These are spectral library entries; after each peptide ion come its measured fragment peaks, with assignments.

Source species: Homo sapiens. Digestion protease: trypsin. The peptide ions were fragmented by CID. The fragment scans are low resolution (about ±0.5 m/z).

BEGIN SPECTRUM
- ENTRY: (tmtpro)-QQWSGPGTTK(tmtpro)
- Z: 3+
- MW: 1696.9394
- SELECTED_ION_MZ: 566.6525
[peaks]
    374.17:2
    395.21:23 "y5-H2O²⁺"
    395.72:9
    404.23:18 "y5²⁺"
    404.73:5
    423.71:10 "y6-H2O²⁺"
    424.25:5
    432.73:11 "y6²⁺"
    433.30:6
    437.22:7 "b5-H2O²⁺"
    451.32:28 "y1"
    452.31:4 "y1 isotope"
    467.25:4
    476.35:5 "y7²⁺"
    523.26:4 "b7²⁺"
    534.29:3 "y2-H2O"
    534.85:3
    545.91:3
    546.30:2
    548.59:3
    552.38:23 "y2"
    553.32:3 "y2 isotope"
    554.15:5
    554.55:73
    554.98:100
    560.24:6
    560.77:55 "precursor-H2O³⁺"
    573.74:7 "b8²⁺"
    606.21:3
    615.27:21 "b9-H2O²⁺"
    615.81:11
    624.27:13 "b9²⁺"
    624.78:8
    653.40:4 "y3"
    747.37:8 "b3"
    789.49:3 "y5-H2O"
    834.41:14 "b4"
    835.37:5 "b4 isotope"
    891.43:22 "b5"
    892.46:7 "b5 isotope"
END SPECTRUM
Confidence: 0.99

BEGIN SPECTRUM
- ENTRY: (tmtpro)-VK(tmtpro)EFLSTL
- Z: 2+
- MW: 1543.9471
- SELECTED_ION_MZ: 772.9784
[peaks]
    404.25:11 "b1"
    418.74:5
    483.32:19
    542.86:9
    556.75:43 "b4²⁺"
    557.29:6
    599.39:11
    613.39:100 "b5²⁺"
    613.97:14
    642.87:5
    647.85:17
    648.33:5
    656.98:69 "b6²⁺"
    676.38:6
    685.46:9
    689.32:10
    693.38:7
    698.37:43
    698.97:12
    707.35:37 "b7²⁺"
    707.87:7
    716.43:14
    754.93:32
    755.41:9
    763.89:15 "precursor-H2O²⁺"
    764.37:5
    965.61:5 "b3"
    1071.55:4
    1141.63:22 "y7"
    1315.71:10
    1372.78:6
    1383.74:8
    1384.72:12
    1385.75:10
    1386.76:6
    1387.81:10
    1388.77:11
    1389.82:45
    1390.80:45
    1391.76:11
END SPECTRUM
Confidence: 0.99

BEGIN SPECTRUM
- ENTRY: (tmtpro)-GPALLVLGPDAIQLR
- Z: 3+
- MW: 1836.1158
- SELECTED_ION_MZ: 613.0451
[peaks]
    288.27:3 "y2"
    378.68:31 "b5²⁺"
    379.19:6
    406.68:11 "y7²⁺"
    407.23:3
    416.26:6 "y3"
    427.62:7
    428.22:100 "b6²⁺"
    428.71:25
    429.27:3
    435.21:6 "y8²⁺"
    484.27:5
    484.78:80 "b7²⁺"
    485.26:25
    485.73:3
    491.70:6 "y9²⁺"
    492.19:4
    512.74:5
    513.28:70 "b8²⁺"
    513.77:26
    529.34:4 "y4"
    541.25:4 "y10²⁺"
    643.33:11 "b4"
    654.80:6
    711.34:6 "b12²⁺"
    711.89:4
    756.40:19 "b5"
    757.44:3 "b5 isotope"
    812.44:81 "y7"
    813.39:26 "y7 isotope"
    831.92:4 "b14²⁺"
    832.45:4
    855.52:8 "b6"
    856.43:3 "b6 isotope"
    869.46:84 "y8"
    870.43:24 "y8 isotope"
    968.67:2 "b7"
    982.54:13 "y9"
    983.49:4 "y9 isotope"
    1025.63:6 "b8"
END SPECTRUM
Confidence: 0.99